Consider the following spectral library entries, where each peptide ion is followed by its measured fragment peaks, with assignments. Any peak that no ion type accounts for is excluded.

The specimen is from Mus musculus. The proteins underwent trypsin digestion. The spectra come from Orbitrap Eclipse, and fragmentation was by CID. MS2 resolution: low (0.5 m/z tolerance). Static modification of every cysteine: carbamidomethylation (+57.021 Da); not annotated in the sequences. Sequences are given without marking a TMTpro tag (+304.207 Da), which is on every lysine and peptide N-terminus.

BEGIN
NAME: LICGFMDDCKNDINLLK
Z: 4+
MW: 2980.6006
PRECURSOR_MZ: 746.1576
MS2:
{451.5, 20} "y1",{564.5, 15} "y2",{677.6, 3} "y3",{731.3, 13} "b4-NH3 or b13+++",{791.6, 7} "y4",{792.6, 2} "y4 iso1",{807.1, 100} "b15+++",{895.5, 2} "b5",
{1039.4, 3} "b12++",{1096.0, 4} "b13++"
END
Match confidence: 0.99

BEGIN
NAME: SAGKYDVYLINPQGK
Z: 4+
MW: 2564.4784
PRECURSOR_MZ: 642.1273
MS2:
{367.4, 48} "y4++",{424.5, 15} "y5++",{451.5, 7} "y1",{452.5, 1} "y1 iso1",{508.4, 15} "y2",{509.6, 3} "y2 iso1",{665.5, 7} "b7++",{733.5, 21} "y4",
{734.5, 5} "y4 iso1",{746.9, 9} "b8++",{803.4, 13} "b9++",{847.5, 7} "y5",{848.3, 3} "y5 iso1",{860.4, 44} "b10++",{917.3, 100} "b11++"
END
Match confidence: 0.99

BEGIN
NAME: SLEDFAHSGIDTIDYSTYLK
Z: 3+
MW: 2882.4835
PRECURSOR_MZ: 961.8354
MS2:
{451.5, 30} "y1",{452.4, 4} "y1 iso1",{564.4, 15} "y2",{681.3, 9} "b10++",{727.6, 22} "y3",{738.8, 14} "b11++",{749.4, 30} "b4",{780.7, 49} "b12-H2O++",
{789.6, 7} "b12++",{828.6, 30} "y4",{845.9, 5} "b13++",{896.5, 10} "b5",{903.7, 100} "b14++",{915.5, 20} "y5",{916.6, 11} "y5 iso1",{1019.5, 13} "b16-H2O++",
{1029.0, 16} "b16++",{1068.1, 5} "y16++",{1070.2, 27} "b17-H2O++",{1078.7, 39} "y6",{1161.0, 18} "b18++",{1193.8, 36} "y7",{1194.7, 13} "y7 iso1",{1217.5, 27} "b19++",
{1306.7, 20} "y8",{1522.7, 5} "y10",{1693.0, 4} "y12"
END
Match confidence: 0.99

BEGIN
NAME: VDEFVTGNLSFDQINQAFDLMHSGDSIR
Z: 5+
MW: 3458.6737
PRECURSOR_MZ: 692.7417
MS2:
{565.8, 24} "y10++",{639.3, 28} "y11++",{648.4, 21} "b3",{649.8, 26} "y17+++",{728.0, 49} "y19+++",{739.1, 35} "y13++",{765.5, 23} "y20+++",{795.7, 88} "y14++",
{822.9, 100} "y22+++",{894.6, 27} "b5",{895.4, 12} "b5 iso1",{974.2, 27} "y17++",{1047.6, 19} "y18++ or b16-H2O++",{1148.6, 33} "b8-H2O"
END
Match confidence: 0.98

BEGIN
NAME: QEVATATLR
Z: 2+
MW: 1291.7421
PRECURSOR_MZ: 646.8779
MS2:
{372.3, 7} "y3-NH3",{433.3, 34} "b1",{442.2, 8} "y4-H2O",{561.5, 6} "y5",{562.4, 32} "b2",{632.4, 24} "y6",{638.1, 100} "prec-H2O++",{661.5, 15} "b3",
{731.4, 43} "y7",{815.4, 7} "b5-H2O",{833.5, 14} "b5",{860.6, 61} "y8",{886.5, 7} "b6-H2O",{904.5, 26} "b6",{905.4, 4} "b6 iso1",{987.6, 19} "b7-H2O",
{988.6, 25} "b7-NH3",{1005.6, 36} "b7",{1100.6, 22} "b8-H2O",{1118.6, 15} "b8",{1119.6, 6} "b8 iso1"
END
Match confidence: 0.99